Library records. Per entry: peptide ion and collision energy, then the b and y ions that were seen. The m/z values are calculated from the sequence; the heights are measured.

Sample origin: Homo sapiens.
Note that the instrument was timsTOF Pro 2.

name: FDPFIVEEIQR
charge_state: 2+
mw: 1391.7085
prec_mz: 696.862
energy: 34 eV
m_z: [263.103,303.178,360.155,507.224,545.304,620.308,674.347,719.376,773.415,848.419,886.499,1033.568,1130.620]
int: [61,95,62,19,40,68,42,20,52,100,37,46,32]
annotation: ["b2","y2","b3","b4","y4","b5","y5","b6","y6","b7","y7","y8","y9"]

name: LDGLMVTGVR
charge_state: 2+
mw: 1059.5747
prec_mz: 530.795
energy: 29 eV
m_z: [286.140,331.209,399.224,432.257,530.264,531.325,629.333,662.365,730.380,775.449,787.402,832.471,886.470,947.498]
int: [26,21,13,19,13,8,13,100,16,11,14,28,14,58]
annotation: ["b3","y3","b4","y4","b5","y5","b6","y6","b7","y7","b8","y8","b9","y9"]

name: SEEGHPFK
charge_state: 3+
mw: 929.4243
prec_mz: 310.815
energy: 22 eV
m_z: [294.181,391.234,422.203,585.314,714.357]
int: [38,100,31,28,43]
annotation: ["y2","y3","y7++","y5","y6"]